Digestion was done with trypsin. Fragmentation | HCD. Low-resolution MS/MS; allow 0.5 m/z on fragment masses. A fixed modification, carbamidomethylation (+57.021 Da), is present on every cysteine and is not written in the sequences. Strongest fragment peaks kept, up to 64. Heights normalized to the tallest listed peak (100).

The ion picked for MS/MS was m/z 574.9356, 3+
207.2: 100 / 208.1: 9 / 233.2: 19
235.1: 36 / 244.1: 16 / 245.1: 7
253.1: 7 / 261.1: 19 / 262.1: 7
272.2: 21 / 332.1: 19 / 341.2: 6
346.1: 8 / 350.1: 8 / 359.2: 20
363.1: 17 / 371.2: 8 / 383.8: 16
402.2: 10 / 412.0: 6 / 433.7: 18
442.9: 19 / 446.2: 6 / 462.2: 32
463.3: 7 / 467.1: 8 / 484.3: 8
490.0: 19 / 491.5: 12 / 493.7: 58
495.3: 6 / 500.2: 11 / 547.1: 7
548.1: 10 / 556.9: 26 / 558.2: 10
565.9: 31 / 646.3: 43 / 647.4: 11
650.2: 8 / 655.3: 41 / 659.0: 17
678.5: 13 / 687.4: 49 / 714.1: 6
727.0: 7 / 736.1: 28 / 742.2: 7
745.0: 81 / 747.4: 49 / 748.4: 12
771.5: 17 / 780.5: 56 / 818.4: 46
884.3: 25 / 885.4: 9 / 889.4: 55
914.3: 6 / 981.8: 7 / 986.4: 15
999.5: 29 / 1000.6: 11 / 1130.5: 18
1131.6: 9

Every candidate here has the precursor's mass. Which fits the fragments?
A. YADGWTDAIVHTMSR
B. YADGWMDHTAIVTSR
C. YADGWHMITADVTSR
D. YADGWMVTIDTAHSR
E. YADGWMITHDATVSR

Answer B: YADGWMDHTAIVTSR. The counts of b and y ions that match are 10 for A, 17 for B, 11 for C, 11 for D and 12 for E.

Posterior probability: 99%
Labelled peaks: 207.2 -> a2, 745.0 -> y13(2+), 780.5 -> y14(2+), 747.4 -> y7, 687.4 -> y12(2+), 646.3 -> y6, 235.1 -> b2, 462.2 -> y4, 565.9 -> y10(2+), 999.5 -> y9, 556.9 -> y10-18(2+), 884.3 -> y8, 332.1 -> b3-18, 442.9 -> y8(2+), 433.7 -> y8-18(2+) or y11-18(3+), 1130.5 -> y10, 659.0 -> y11(2+), 363.1 -> y3, 771.5 -> y14-18(2+), 244.1 -> y2-18, 678.5 -> y12-18(2+), 748.4 -> y7+i, 647.4 -> y6+i, 500.2 -> y9(2+), 1000.6 -> y9+i, 1131.6 -> y10+i, 885.4 -> y8+i, 350.1 -> b3, 346.1 -> y3-17, 463.3 -> y4+i